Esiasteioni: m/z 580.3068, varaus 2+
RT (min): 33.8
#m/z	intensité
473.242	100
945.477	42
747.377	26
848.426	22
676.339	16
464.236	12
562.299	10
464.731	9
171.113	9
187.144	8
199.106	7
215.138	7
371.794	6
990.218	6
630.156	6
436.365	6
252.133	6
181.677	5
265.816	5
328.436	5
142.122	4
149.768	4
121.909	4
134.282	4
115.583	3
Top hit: LTPTANTTANR
Certainty: near certain
Alternative assignments: none
Monoisotopic mass: 1158.5993 Da
Precursor mass error: -0.2 ppm
Neutral mass: 1158.599 Da
Stretches of unproven order: L1-T2, T7-R11
Annotated peaks:
171.113 → TP-CO internal
187.144 → a2
199.106 → TP internal
215.138 → b2
464.236 → y9-H2O^2
464.731 → y9-NH3^2
473.242 → y9^2
562.299 → y5
676.339 → y6
747.377 → y7
848.426 → y8
945.477 → y9

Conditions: Organism(s): Arabidopsis thaliana. Experimental condition: material: leaf; extract: anti-GFP immunoprecipitate, on-bead tryptic digest. Digestion of the proteins employed trypsin. Measured on LTQ Orbitrap.